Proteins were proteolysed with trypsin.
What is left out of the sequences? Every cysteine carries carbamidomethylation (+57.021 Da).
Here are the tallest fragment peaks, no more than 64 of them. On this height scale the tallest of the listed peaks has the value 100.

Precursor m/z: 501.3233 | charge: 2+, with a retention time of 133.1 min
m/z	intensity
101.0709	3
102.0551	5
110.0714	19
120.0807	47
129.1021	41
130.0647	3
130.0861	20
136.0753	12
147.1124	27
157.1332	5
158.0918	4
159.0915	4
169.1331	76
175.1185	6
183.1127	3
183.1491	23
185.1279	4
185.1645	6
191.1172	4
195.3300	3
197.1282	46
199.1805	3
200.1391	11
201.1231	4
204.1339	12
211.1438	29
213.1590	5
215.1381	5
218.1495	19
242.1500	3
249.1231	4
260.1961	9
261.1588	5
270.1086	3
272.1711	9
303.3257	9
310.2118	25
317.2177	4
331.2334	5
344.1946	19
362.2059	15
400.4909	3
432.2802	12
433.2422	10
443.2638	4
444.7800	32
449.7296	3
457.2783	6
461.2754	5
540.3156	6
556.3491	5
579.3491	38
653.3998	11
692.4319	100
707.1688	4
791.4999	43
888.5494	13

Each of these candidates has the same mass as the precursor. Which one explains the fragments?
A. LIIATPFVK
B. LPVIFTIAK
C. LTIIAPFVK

B - LPVIFTIAK. Tally of matched b and y ions: 3 for A, 11 for B and 4 for C.

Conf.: confident
Fragment annotation:
m/z 120.08: immonium F
m/z 129.10: y1-H2O
m/z 130.09: y1-NH3
m/z 147.11: y1
m/z 157.13: IA-CO internal
m/z 169.13: PV-CO internal
m/z 183.15: a2
m/z 185.13: IA internal
m/z 185.16: VI-CO internal
m/z 197.13: PV internal
m/z 200.14: y2-H2O
m/z 201.12: y2-NH3
m/z 211.14: b2
m/z 213.16: VI internal
m/z 215.14: TI internal
m/z 218.15: y2
m/z 249.12: FT internal
m/z 261.16: IF internal
m/z 310.21: b3
m/z 331.23: y3
m/z 344.19: IFT-H2O internal
m/z 362.21: IFT internal
m/z 432.28: y4
m/z 433.24: FTIA internal
m/z 444.78: y8(2+)
m/z 457.28: PVIF internal
m/z 461.28: VIFT internal
m/z 579.35: y5
m/z 653.40: b6-H2O
m/z 692.43: y6
m/z 791.50: y7
m/z 888.55: y8